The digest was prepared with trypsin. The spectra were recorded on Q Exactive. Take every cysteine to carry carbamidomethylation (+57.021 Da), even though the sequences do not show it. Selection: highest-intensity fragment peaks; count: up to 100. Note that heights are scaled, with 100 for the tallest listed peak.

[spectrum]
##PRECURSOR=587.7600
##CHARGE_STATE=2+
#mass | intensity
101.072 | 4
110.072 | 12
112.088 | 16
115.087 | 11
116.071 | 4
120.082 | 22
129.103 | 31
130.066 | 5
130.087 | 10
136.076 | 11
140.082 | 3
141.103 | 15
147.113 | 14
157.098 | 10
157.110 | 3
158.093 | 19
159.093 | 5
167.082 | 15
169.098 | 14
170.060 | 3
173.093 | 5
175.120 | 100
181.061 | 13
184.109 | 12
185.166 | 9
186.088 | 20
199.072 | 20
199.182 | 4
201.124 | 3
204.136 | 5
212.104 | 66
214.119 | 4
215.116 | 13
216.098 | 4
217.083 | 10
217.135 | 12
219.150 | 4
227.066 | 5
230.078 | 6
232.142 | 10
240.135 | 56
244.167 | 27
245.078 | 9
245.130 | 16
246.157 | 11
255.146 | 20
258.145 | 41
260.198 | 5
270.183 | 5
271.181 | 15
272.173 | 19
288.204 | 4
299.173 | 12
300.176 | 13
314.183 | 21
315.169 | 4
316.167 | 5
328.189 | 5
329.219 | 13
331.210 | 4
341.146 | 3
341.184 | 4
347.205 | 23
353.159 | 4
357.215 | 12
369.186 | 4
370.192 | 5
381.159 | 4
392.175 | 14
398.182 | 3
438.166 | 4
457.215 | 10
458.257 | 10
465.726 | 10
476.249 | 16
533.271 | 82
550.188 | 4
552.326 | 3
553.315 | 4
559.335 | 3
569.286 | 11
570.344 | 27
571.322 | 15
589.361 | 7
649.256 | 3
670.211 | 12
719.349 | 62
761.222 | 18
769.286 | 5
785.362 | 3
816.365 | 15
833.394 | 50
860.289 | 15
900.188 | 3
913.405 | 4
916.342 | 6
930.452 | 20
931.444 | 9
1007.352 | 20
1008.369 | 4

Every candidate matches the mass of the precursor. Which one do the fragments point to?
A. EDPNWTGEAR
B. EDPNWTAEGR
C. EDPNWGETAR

Chosen: C (EDPNWGETAR).

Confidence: 0.99
Fragment matches: 112.09 [imm(R-NH3)], 157.11 [y(1)-H2O], 158.09 [y(1)-NH3], 159.09 [imm(W)], 175.12 [y(1)], 217.08 [a(2)], 227.07 [b(2)-H2O], 245.08 [b(2)], 246.16 [y(2)], 347.21 [y(3)], 398.18 [internal PNW], 438.17 [b(4)-H2O], 457.22 [y(8)-NH3^2], 465.73 [y(8)^2], 476.25 [y(4)], 533.27 [y(5)], 719.35 [y(6)], 816.37 [y(7)-NH3], 833.39 [y(7)], 930.45 [y(8)]